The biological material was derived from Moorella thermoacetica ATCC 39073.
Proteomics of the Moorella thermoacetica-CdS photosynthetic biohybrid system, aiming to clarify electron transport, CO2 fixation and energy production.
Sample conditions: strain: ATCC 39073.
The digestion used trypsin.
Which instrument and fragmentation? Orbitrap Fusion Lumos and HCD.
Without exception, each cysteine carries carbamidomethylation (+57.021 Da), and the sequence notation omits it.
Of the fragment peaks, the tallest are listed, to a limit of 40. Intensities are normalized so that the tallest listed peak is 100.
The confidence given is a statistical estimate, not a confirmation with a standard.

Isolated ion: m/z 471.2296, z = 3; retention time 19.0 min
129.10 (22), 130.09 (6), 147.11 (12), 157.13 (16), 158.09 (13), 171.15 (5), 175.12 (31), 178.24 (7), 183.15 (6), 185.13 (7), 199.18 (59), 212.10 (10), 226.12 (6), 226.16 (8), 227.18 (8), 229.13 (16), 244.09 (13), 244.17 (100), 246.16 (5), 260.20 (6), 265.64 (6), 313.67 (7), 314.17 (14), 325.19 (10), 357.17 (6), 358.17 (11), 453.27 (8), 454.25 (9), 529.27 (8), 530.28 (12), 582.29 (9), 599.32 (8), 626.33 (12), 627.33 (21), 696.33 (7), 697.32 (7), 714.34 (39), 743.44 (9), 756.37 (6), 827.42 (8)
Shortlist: {"LGPIEEN[Deamidated]HSESAK": 0.25}
Identified fragments:
129.10  y1-18
130.09  y1-17
147.11  y1